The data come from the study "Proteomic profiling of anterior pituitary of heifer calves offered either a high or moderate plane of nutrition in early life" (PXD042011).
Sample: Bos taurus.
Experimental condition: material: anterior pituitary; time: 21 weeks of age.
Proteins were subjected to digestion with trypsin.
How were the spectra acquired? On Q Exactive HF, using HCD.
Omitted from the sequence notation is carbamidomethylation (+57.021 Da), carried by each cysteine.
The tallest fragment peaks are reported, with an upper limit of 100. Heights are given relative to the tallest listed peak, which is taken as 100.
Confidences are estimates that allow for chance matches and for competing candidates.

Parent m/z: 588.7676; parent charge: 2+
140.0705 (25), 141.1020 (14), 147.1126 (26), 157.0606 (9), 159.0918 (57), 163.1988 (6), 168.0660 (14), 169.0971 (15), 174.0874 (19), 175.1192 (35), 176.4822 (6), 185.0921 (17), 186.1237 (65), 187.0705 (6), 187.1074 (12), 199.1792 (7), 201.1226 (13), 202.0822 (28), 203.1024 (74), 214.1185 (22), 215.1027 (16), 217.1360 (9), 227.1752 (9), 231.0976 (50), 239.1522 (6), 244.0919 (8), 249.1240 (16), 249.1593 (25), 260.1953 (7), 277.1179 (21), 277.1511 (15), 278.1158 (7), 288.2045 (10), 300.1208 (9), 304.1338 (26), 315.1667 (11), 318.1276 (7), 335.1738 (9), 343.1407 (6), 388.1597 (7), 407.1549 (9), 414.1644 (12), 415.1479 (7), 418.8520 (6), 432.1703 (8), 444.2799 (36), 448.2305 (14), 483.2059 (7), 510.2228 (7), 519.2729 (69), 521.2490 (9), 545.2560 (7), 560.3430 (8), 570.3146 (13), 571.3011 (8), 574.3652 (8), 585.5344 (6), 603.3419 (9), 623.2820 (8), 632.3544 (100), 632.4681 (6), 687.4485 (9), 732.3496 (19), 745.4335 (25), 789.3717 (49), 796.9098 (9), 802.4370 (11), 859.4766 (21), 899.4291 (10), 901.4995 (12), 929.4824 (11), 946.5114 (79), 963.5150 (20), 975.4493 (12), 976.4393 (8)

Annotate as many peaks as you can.
y1 +K: 147.1126
y3 +GM: 335.1738
y4 +W: 521.2490
y6 +PN: 732.3496
y7 +G: 789.3717
y8 +W: 975.4493
b2 +NS: 202.0822
b3 +W: 388.1597
a2: 174.0874
W immonium: 159.0918

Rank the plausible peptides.
NSWGPNWGMK, 0.99

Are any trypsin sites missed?
Zero.

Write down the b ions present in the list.
b2 and b3.

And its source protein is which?
Pro-cathepsin H (CTSH, Q3T0I2), residues 301 to 310.

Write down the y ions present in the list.
y1, y3, y4, y6, y7 and y8.